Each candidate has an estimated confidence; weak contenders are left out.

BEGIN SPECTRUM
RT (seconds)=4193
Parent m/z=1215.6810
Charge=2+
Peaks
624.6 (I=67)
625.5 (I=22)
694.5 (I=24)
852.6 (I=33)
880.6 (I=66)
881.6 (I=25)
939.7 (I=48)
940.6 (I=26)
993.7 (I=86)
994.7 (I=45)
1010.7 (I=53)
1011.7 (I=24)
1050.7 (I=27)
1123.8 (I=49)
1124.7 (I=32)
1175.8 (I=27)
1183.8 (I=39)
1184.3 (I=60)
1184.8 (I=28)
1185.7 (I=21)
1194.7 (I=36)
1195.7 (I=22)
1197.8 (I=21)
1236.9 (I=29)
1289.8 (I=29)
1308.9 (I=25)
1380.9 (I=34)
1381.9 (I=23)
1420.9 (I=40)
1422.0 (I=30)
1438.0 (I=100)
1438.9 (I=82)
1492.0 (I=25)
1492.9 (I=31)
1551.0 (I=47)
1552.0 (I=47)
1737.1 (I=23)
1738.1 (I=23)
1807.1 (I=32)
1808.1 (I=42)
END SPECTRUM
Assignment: (tmt)-LYSTWIGGSILASLDTFK(tmt)
Posterior probability: 99%
Chemical formula: C109[13C]8H182N22[15N]2O31 | Calculated mass: 2429.3612 Da | Error: -5.7 ppm | Bonds covered: 10 of 17
Peak labels:
- 1438.0: y12+
- 993.7: b6+
- 1438.9: y12+ 13C
- 624.6: y3+
- 880.6: b5+
- 1010.7: y7+
- 1123.8: y8+
- 939.7: y6+
- 1552.0: y13+ 13C
- 1551.0: y13+
- 994.7: b6+ 13C
- 1808.1: b15+ 13C
- 1420.9: b11+
- 1194.7: b9+
- 1380.9: y11+
- 852.6: y5+
- 1807.1: b15+
- 1124.7: y8+ 13C
- 1422.0: b11+ 13C
- 1289.8: b10-H2O+
- 1236.9: y9+
- 1050.7: b7+
- 940.6: y6+ 13C
- 1492.0: b12+
- 881.6: b5+ 13C
- 1011.7: y7+ 13C
- 694.5: b4+
- 1381.9: y11+ 13C
- 1738.1: y14+ 13C
- 1737.1: y14+
- 625.5: y3+ 13C
- 1195.7: b9+ 13C

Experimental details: The sample originates from Mus musculus. The study asks whether the schizophrenia-associated A391T variant of the manganese transporter SLC39A8 changes protein N-glycosylation in the brain, using homozygous knock-in mice compared with wild type. Cortex N-glycopeptides from several mice were enriched, TMT-labelled, pooled and fractionated by high-pH reversed phase. These runs are fractions of one multiplexed pool. Experimental condition: material: cerebral cortex; time: adult; extract: N-glycopeptides (HILIC and multi-lectin enrichment, PNGase F deglycosylated); fraction: 15. Protease used: trypsin. The instrument in this experiment was Orbitrap Fusion Lumos; ions were fragmented by CID. Fragments were measured at unit resolution, so match them within 0.5 m/z.